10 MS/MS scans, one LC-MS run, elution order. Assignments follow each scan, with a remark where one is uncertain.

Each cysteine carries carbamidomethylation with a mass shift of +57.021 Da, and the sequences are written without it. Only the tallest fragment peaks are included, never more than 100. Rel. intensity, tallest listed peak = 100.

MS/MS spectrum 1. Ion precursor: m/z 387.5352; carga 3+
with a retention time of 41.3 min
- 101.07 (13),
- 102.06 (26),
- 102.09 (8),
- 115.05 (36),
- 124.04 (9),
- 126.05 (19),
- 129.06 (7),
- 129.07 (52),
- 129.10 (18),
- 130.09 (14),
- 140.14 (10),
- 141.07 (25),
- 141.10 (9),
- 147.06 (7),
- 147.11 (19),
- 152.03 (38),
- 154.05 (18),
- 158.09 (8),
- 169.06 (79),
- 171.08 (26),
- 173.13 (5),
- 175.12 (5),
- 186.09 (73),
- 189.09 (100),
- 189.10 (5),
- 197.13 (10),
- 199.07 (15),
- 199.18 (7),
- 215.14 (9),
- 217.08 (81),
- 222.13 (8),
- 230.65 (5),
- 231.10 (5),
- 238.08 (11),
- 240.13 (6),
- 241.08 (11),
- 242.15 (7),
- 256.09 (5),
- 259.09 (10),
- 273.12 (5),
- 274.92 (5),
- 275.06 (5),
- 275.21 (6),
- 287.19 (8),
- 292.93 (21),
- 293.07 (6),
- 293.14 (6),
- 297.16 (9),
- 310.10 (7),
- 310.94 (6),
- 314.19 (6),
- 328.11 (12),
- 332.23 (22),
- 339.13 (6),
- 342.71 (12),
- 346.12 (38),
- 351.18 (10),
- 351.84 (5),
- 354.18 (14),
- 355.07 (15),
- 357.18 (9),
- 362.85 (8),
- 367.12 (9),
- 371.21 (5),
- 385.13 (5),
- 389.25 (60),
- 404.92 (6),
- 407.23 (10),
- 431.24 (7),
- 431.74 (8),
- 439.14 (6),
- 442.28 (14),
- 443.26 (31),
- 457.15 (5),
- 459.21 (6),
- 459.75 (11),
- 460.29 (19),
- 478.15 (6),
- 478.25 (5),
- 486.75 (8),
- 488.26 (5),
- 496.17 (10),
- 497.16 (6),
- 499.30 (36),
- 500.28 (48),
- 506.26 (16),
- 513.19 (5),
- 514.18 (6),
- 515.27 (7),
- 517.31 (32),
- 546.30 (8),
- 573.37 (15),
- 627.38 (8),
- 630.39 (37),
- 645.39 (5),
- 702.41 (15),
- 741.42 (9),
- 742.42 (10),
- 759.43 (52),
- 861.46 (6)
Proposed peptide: GQSEEIQK[+114.0429]K - confident
Ion assignments:
101.07 imm. Q
102.06 imm. E
129.10 y1-H2O+
130.09 y1-NH3+
147.11 y1+
158.09 a2+
169.06 b2-NH3+
186.09 b2+
256.09 b3-NH3+
273.12 b3+
328.11 internal SEE-H2O
346.12 internal SEE
385.13 b4-NH3+
389.25 y2+
459.21 internal SEEI
488.26 y7++
499.30 y3-H2O+
500.28 y3-NH3+
513.19 b5-H2O+
514.18 b5-NH3+
517.31 y3+
630.39 y4+
741.42 y5-H2O+
759.43 y5+

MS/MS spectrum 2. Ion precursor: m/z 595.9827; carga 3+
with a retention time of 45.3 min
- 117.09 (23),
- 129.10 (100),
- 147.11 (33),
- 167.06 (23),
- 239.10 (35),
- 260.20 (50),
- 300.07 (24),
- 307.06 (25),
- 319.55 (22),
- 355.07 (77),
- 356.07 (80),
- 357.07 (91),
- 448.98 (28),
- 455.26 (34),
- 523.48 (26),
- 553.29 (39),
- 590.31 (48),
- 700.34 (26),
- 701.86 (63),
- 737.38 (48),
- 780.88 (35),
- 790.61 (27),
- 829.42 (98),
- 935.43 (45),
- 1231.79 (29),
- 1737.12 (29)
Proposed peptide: KPSAPKK[+114.0429]GDSSAEELK - possible; else KPSAPK[+114.0429]KGDSSAEELK - possible
The site of the modification is ambiguous.
Ion assignments for the leading candidate:
129.10 y1-H2O+
147.11 y1+
260.20 y2+
590.31 parent-NH3+++
701.86 y12++
737.38 y13++
780.88 y14++
829.42 y15++
935.43 y9+

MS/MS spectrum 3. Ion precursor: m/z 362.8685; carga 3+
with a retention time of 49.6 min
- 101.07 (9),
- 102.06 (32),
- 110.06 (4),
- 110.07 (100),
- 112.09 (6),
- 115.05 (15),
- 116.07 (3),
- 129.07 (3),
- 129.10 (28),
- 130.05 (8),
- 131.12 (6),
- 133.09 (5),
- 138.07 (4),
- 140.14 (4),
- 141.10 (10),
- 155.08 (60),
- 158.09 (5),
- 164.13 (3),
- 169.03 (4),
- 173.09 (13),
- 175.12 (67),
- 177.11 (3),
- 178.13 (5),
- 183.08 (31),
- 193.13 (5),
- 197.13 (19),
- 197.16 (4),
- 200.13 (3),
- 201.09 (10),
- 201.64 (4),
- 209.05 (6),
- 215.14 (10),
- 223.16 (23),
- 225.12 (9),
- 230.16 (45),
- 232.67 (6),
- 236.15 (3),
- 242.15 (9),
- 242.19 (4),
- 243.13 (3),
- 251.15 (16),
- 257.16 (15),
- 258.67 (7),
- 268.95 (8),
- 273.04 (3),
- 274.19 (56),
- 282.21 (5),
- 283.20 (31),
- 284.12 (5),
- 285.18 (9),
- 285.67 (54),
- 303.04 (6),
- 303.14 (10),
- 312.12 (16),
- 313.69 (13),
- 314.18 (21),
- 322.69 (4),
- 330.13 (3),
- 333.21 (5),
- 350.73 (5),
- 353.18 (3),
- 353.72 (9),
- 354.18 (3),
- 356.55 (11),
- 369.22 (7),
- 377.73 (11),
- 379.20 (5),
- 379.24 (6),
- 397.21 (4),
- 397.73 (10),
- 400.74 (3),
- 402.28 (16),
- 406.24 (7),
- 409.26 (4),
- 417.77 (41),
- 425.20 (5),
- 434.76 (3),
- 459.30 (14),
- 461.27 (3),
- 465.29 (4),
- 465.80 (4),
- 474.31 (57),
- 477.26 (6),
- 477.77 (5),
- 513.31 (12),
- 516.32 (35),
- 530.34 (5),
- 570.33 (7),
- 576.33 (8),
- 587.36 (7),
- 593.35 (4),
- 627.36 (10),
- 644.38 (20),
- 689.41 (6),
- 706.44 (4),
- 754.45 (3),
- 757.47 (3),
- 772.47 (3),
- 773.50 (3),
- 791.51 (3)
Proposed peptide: EAELQK[+114.0429]VR - confident
Ion assignments:
101.07 imm. Q
102.06 a1+
112.09 imm. R-NH3
158.09 y1-NH3+
173.09 a2+
175.12 y1+
183.08 b2-H2O+
201.09 b2+
257.16 y2-NH3+
258.67 y3++
274.19 y2+
312.12 b3-H2O+
314.18 y4-NH3++
322.69 y4++
330.13 b3+
379.24 y5++
425.20 b4-H2O+
434.76 y6-H2O++
516.32 y3+
627.36 y4-NH3+
644.38 y4+
757.47 y5+

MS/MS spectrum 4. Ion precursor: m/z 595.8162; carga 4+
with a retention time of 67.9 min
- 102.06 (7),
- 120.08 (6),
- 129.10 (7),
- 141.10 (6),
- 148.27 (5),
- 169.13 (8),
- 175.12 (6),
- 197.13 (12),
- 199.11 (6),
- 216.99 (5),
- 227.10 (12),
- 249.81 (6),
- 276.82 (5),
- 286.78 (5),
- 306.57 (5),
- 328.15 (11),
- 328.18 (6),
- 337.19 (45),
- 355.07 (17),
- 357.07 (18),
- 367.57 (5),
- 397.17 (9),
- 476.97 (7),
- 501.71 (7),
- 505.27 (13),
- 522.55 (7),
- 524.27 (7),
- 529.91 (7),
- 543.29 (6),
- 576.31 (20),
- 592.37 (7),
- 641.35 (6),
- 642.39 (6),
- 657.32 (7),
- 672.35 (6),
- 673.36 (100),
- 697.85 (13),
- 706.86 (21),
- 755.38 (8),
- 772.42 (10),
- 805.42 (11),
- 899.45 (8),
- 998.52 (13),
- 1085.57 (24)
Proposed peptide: RK[+114.0429]ELEEVSPETPVVPATTQR - confident
Ion assignments:
102.06 imm. E
169.13 internal PV-CO
175.12 y1+
197.13 internal PV
199.11 internal TP
227.10 internal PE
328.15 internal PET
328.18 y6-H2O++
337.19 y6++
505.27 y4+
524.27 internal PETPV
543.29 b8++
576.31 y5+
673.36 y6+
697.85 b11-H2O++
706.86 b11++
755.38 b12++
772.42 y7+
899.45 b6+
998.52 b7+
1085.57 b8+

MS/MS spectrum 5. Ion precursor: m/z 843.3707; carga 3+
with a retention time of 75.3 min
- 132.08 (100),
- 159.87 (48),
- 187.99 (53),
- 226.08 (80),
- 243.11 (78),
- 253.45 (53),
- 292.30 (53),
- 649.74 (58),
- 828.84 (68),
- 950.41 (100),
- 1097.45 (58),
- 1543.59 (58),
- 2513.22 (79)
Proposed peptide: NQGSELSGVISSACDK[+114.0429]ESNM[+15.9949]ER - possible
Ion assignments:
226.08 b2-NH3+
243.11 b2+
828.84 y13++
950.41 y16++
1543.59 y12+

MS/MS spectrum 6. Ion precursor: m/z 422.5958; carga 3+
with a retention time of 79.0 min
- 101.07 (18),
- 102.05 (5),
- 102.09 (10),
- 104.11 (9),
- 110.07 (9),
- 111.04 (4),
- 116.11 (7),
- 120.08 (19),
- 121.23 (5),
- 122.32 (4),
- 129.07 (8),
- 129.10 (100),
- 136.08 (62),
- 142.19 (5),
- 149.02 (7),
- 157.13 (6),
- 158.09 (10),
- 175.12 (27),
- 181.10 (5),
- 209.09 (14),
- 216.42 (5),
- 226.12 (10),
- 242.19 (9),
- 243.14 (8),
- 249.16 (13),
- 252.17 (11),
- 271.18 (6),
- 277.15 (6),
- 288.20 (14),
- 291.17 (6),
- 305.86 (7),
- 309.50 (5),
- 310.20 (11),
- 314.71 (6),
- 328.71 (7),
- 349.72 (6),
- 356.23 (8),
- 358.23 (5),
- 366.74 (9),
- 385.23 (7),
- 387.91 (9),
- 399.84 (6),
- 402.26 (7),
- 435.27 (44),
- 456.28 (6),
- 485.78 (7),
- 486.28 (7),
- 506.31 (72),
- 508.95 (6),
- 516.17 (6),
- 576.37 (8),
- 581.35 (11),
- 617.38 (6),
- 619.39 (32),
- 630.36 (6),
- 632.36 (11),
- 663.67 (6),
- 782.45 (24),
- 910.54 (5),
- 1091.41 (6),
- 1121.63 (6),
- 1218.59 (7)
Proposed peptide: NKLKYLAFLR - confident
Ion assignments:
120.08 imm. F
136.08 imm. Y
158.09 y1-NH3+
175.12 y1+
226.12 b2-NH3+
242.19 internal KL
243.14 b2+
249.16 internal YL-CO
271.18 y2-NH3+
277.15 internal YL
288.20 y2+
310.20 y5++
356.23 b3+
435.27 y3+
506.31 y4+
576.37 y9++
619.39 y5+
630.36 b5-NH3+
782.45 y6+
910.54 y7+

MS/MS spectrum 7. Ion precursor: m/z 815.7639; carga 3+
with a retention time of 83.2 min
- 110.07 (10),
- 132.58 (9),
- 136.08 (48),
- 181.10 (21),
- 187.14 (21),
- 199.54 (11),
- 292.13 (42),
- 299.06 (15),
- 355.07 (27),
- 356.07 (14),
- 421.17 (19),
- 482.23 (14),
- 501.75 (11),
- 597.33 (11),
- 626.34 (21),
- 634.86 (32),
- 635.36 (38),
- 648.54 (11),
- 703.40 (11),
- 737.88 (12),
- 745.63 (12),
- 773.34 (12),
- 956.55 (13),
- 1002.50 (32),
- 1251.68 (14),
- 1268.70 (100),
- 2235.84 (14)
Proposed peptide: YQEVTNTDLIPNTQIK[+114.0429]ALNR - possible
Ion assignments:
136.08 imm. Y
292.13 b2+
421.17 b3+
626.34 y10-NH3++
634.86 y10++
635.36 y10++ 13C
956.55 y7+
1251.68 y10-NH3+
1268.70 y10+

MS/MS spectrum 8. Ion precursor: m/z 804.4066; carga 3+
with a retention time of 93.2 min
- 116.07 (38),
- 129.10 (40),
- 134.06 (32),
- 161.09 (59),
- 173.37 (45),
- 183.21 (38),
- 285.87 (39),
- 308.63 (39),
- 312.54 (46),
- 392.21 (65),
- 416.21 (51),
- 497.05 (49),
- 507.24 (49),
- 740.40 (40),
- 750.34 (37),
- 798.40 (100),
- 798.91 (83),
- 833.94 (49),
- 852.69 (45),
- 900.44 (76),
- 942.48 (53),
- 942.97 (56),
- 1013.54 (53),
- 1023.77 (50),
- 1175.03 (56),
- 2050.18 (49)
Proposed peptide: TSGGLLSEAPNEK[+114.0429]LFFVDTGSK - probable
Ion assignments:
129.10 y1-H2O+
161.09 a2+
392.21 y4+
416.21 b5+
507.24 y5+
798.40 y13++
833.94 y14++
900.44 y8+
1013.54 y9+

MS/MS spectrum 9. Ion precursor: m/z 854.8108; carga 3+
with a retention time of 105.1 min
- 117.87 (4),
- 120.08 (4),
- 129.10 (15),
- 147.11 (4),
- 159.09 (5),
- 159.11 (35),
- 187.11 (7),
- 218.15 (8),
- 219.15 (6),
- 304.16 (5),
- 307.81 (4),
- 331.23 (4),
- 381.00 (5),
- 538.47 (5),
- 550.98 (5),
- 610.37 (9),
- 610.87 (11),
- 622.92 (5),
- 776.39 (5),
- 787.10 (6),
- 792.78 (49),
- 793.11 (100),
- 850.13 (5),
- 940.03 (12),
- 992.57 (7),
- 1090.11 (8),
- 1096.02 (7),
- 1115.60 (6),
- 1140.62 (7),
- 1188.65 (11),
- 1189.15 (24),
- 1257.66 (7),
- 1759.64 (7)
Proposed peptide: SVPTWLKLTSDDVKEQIYKLAK - probable
Ion assignments:
129.10 y1-H2O+
147.11 y1+
159.09 imm. W
159.11 a2+
187.11 b2+
218.15 y2+
331.23 y3+
610.37 y10++
610.87 y10++ 13C
792.78 y20+++
793.11 y20+++ 13C
940.03 y16++
992.57 y8+
1188.65 y20++
1189.15 y20++ 13C

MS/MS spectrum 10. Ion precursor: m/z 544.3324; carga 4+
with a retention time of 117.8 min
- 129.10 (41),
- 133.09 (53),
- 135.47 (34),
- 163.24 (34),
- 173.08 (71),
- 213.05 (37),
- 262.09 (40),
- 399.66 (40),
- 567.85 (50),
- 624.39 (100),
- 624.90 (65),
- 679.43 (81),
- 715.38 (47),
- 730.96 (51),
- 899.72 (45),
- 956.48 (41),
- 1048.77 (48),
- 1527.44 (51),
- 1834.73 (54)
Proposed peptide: TCNLILIVLDVLKPLGHKK - probable
Ion assignments:
129.10 y1-H2O+
262.09 b2+
567.85 y10++
624.39 y11++
679.43 y6+
715.38 b6+

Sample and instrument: The sample was taken from Homo sapiens. Recorded for this sample: strain: HCT116; material: cells; health: colon carcinoma; treatment: untreated; dose: 0 M; time: 0 min; extract: di-Gly peptide enrichment of TUBE-captured ubiquitylated proteins. Proteins were digested with trypsin. Source instrument: Q Exactive.